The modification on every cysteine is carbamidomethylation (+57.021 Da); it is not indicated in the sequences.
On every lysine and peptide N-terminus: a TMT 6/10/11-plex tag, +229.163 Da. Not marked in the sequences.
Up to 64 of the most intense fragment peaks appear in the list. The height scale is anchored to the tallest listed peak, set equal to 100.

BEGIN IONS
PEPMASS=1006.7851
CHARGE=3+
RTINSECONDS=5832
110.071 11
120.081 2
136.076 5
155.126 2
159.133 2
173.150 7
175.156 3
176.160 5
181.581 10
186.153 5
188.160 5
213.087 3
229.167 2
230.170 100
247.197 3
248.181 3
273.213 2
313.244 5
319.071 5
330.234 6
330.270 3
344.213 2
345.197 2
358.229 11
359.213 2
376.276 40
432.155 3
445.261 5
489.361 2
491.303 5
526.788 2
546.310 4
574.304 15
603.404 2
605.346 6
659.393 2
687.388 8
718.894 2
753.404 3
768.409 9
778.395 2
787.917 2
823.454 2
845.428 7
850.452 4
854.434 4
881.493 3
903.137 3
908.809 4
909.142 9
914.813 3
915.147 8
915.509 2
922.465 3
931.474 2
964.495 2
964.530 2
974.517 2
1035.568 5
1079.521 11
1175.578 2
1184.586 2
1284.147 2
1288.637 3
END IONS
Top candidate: QSELYNDKS(ph)S(ph)DAT(ph)IYNDK
ID confidence: 98%
PTMs: phosphorylation on S9, phosphorylation on S10 and phosphorylation on T13; Theoretical neutral mass: 3017.3318 Da; Precursor error: +0.6 ppm; Explained intensity: 61%; Backbone bonds with an ion: 13 of 17; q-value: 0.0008; Protein: Uncharacterized protein (PF3D7_0717600, A0A143ZVJ7); Precursor neutral mass: 3017.333 Da; Order not fixed by the main ion series: S9-T13
Peak assignments: 230.170 = whole tag; 376.276 = y1+; 574.304 = b3+; 1079.521 = b7+; 358.229 = b1+; 768.409 = y4+; 687.388 = b4+; 330.234 = a1+; 605.346 = y3+; 1035.568 = y7-H3PO4+; 136.076 = Y immonium; 445.261 = b2+; 491.303 = y2+; 850.452 = b5+; 546.310 = a3+; 881.493 = y5+; 753.404 = b9-H3PO4++; 659.393 = a4+; 964.495 = b6+; 964.530 = y6-H3PO4+; 718.894 = b8++

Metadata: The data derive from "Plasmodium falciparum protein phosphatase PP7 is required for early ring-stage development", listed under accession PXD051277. Species: Plasmodium falciparum 3D7. The sample: strain: 3D7 DiCre PP7-HA:loxP; material: schizonts (saponin-lysed parasite pellet); medium: RPMI 1640 with Albumax II in human erythrocytes; extract: SMOAC phosphopeptide enrichment, basic reversed-phase fractionation; tmt channels: vehicle (DMSO) vs rapamycin-induced PP7 disruption, 5 each; fraction: fraction 4. Protein cleavage by trypsin. Fragment spectra were generated by HCD and measured on Orbitrap Eclipse.